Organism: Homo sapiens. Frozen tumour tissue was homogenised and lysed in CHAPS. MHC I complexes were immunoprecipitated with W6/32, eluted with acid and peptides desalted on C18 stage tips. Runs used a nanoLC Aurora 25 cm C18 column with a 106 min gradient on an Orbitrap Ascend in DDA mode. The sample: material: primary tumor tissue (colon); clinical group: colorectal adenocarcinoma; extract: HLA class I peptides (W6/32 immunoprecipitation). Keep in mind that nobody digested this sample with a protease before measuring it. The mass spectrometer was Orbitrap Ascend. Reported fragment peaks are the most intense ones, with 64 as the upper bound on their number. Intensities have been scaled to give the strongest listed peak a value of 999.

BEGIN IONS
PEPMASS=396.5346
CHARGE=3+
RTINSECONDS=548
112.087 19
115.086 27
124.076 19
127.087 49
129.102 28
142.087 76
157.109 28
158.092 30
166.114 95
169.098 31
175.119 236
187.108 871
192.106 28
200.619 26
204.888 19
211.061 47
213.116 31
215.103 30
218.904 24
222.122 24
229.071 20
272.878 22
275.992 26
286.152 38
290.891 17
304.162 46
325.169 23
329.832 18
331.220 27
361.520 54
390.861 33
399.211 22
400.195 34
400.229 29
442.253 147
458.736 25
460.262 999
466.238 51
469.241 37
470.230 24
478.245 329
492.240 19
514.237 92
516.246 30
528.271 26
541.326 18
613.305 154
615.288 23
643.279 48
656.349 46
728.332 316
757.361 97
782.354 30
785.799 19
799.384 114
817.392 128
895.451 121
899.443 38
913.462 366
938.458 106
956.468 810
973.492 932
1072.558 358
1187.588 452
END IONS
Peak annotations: 112.09 is immonium R-NH3 | 157.11 is y(1)-H2O | 158.09 is y(1)-NH3 | 166.11 is y(2)^2+ | 175.12 is y(1) | 187.11 is a(2) | 215.10 is b(2) | 222.12 is y(3)-NH3^2+ | 286.15 is int(ER) | 325.17 is y(8)^3+ | 331.22 is y(2) | 390.86 is precursor-NH3^3+ | 399.21 is int(GGQR) | 400.20 is int(QRD) | 442.25 is y(3)-H2O | 458.74 is y(7)^2+ | 460.26 is y(3) | 478.25 is y(8)-H2O^2+ | 528.27 is y(9)-NH3^2+ | 613.31 is b(6) | 728.33 is b(7) | 899.44 is y(7)-NH3 | 956.47 is y(8)-NH3 | 973.49 is y(8) | 1072.56 is y(9) | 1187.59 is precursor
What it could be: {"DVGGQRDERR": "near certain"}
Formula: C45H78N20O18
Intensity explained: 75%
Cleavages seen: 7 of 9
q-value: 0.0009